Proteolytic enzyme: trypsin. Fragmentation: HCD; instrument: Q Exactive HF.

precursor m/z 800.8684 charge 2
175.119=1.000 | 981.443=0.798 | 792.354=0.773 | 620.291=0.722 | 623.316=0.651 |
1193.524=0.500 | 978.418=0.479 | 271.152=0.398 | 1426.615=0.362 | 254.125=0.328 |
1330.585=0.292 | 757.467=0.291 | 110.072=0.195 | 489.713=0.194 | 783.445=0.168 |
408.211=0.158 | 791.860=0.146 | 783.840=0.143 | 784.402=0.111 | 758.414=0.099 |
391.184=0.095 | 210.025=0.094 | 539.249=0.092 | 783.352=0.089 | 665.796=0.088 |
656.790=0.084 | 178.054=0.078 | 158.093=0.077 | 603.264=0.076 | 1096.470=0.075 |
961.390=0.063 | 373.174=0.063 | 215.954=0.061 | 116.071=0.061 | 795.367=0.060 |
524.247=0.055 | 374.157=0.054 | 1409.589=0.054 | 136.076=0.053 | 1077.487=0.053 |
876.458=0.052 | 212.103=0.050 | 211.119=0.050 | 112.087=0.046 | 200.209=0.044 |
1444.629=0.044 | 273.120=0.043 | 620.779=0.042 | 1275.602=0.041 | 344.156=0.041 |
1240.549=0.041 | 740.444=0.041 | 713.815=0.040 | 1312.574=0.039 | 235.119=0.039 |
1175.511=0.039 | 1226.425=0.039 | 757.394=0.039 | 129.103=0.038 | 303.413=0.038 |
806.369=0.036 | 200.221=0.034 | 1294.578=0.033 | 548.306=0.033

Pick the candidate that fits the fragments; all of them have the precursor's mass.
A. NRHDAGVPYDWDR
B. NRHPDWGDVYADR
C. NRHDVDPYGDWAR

Which one? B, NRHPDWGDVYADR.

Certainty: 0.99
Peaks accounted for: 175.119 y1 | 524.247 y4 | 623.316 y5 | 795.367 y7 | 981.443 y8 | 1096.470 y9 | 1193.524 y10 | 1330.585 y11 | 665.796 y11 2+ | 271.152 b2 | 408.211 b3 | 620.291 b5 | 806.369 b6 | 978.418 b8 | 489.713 b8 2+ | 1077.487 b9 | 539.249 b9 2+ | 1240.549 b10 | 620.779 b10 2+ | 1426.615 b12 | 713.815 b12 2+ | 158.093 y1-NH3 | 273.120 y2-NH3 | 344.156 y3-NH3 | 1175.511 y10-H2O | 1312.574 y11-H2O | 656.790 y11-H2O 2+ | 254.125 b2-NH3 | 391.184 b3-NH3 | 603.264 b5-NH3 | 961.390 b8-NH3 | 1409.589 b12-NH3 | 791.860 precursor-H2O 2+ | 792.354 precursor-NH3 2+ | 235.119 int HP | 110.072 immonium H | 112.087 immonium R-NH3 | 136.076 immonium Y